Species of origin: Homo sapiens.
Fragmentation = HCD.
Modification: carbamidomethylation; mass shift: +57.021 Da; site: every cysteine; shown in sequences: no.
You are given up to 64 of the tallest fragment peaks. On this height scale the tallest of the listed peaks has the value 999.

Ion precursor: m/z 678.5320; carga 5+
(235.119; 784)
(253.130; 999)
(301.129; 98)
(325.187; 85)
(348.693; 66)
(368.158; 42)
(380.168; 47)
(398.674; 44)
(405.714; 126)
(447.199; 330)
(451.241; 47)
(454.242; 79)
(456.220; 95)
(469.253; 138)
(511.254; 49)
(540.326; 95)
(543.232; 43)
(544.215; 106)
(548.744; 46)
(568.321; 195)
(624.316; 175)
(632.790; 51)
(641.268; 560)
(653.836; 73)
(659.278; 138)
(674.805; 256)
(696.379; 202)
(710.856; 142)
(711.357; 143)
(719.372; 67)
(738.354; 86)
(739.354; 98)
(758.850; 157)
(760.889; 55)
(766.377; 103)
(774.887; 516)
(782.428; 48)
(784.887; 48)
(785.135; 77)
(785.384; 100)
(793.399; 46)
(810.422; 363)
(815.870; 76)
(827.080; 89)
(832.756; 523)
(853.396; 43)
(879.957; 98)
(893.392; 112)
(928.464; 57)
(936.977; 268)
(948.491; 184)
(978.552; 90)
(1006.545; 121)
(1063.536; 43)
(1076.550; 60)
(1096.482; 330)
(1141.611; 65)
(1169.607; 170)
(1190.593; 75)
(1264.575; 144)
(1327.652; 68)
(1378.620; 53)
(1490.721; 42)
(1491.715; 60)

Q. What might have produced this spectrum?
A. RPAGSVQNPVYHNQPLNPAPSRDPHYQDPH (confidence 99%)

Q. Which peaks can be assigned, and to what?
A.
mz,ion
253.130,y2+
368.158,y3+
659.278,y5+
398.674,y6++
893.392,y7+
447.199,y7++
674.805,y11++
758.850,y13++
815.870,y14++
469.253,b5+
568.321,b6+
696.379,b7+
348.693,b7++
810.422,b8+
405.714,b8++
454.242,b9++
1006.545,b10+
1169.607,b11+
653.836,b12++
710.856,b13++
774.887,b14++
879.957,b16++
936.977,b17++
832.756,b23+++
235.119,y2-H2O+
641.268,y5-H2O+
451.241,b5-H2O+
793.399,b8-NH3+
766.377,b14-NH3++
928.464,b17-NH3++
540.326,a6+
782.428,a8+
978.552,a10+
1141.611,a11+
301.129,int(YH)
325.187,int(PLN)
380.168,int(HNQ)
456.220,int(PSRD)
543.232,int(YHNQ)
544.215,int(HYQD)
739.354,int(PVYHNQ)
711.357,b13++ iso1